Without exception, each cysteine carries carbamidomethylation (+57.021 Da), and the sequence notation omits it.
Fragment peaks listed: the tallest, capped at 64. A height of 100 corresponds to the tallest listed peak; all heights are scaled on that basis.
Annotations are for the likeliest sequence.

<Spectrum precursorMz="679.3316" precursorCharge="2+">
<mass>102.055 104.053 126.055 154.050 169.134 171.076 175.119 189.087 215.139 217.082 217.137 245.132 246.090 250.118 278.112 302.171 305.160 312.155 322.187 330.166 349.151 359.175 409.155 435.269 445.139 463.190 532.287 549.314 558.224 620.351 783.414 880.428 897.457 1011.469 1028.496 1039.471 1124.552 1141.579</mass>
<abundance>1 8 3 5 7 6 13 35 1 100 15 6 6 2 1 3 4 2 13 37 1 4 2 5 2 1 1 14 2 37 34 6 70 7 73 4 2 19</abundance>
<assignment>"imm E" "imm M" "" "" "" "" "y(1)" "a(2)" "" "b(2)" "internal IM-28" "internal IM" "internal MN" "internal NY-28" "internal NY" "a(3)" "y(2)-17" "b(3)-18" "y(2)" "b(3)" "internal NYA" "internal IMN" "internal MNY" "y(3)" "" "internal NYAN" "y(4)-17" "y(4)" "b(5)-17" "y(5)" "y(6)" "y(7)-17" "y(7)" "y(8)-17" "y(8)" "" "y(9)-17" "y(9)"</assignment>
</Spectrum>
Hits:
#1 SEIMNYANIFR	0.99
Modified residues: none
Molecular formula: C60H92N16O18S
Precursor mass error: -0.7 ppm
Intensity explained: 95%
Cleavages seen: 9 of 10
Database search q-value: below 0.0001
Source protein: Acetolactate synthase small subunit (ilvH, A0A060HPD7)
Residues: 104-114
Precursor neutral mass: 1356.649 Da
Order taken from the database: S1-E2

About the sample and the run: The sample was prepared from Nitrososphaera viennensis EN76. Sample details: strain: EN76; material: cells; treatment: copper limitation (TETA chelator); time: 13 days; extract: TRIzol protein extract. Cleavage enzyme: trypsin. Spectra from Q Exactive Plus. The peak lists were processed by MaxQuant, which moves fragments of known charge to their 1+ m/z.